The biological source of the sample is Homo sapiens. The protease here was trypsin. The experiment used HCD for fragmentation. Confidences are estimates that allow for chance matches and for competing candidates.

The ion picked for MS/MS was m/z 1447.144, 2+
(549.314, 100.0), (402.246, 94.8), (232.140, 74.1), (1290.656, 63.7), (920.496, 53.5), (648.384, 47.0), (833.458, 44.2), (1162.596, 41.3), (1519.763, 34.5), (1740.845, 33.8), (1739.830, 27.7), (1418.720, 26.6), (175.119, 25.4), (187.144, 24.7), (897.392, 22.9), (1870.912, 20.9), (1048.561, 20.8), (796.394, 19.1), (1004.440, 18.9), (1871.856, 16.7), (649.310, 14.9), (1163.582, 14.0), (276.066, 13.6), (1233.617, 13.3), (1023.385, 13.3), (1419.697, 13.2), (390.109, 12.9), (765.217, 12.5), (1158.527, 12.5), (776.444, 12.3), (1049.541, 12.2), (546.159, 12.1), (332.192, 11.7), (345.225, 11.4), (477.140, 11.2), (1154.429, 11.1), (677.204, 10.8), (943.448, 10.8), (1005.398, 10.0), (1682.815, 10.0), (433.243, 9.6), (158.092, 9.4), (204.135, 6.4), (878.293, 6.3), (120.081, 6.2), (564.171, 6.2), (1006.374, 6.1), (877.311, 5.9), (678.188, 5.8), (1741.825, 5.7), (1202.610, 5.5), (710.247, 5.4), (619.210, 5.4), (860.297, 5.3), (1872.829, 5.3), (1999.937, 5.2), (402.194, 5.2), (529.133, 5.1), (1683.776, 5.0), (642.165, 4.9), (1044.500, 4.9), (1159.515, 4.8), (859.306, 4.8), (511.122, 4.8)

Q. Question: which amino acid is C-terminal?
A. Arginine, i.e. R.

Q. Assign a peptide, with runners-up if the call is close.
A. C(+57.02)DNSSMSLQMGYTQGANQSGQVFGLGR
Certainty: high, 99%

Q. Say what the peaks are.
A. 120.08 [immonium F], 158.09 [y1-17], 175.12 [y1], 232.14 [y2], 276.07 [b2], 345.23 [y3], 390.11 [b3], 402.25 [y4], 477.14 [b4], 546.16 [b5-18], 549.31 [y5], 564.17 [b5], 648.38 [y6], 677.20 [b6-18], 678.19 [b6-17], 765.22 [b7-17], 776.44 [y7], 833.46 [y8], 877.31 [b8-18], 878.29 [b8-17], 920.50 [y9], 1023.39 [b9], 1048.56 [y10], 1154.43 [b10], 1162.60 [y11], 1290.66 [y13], 1418.72 [y14], 1519.76 [y15], 1682.82 [y16], 1739.83 [y17], 1740.85 [y17 isotope]

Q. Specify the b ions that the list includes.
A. b2, b3, b4, b5, b9 and b10.

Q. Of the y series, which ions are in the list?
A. y1, y2, y3, y4, y5, y6, y7, y8, y9, y10, y11, y13, y14, y15, y16 and y17.

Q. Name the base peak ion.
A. Assignment for m/z 549.314: y5, i.e. the last 5 residues (FGLGR), charge 1+.

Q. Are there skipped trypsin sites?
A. No, none.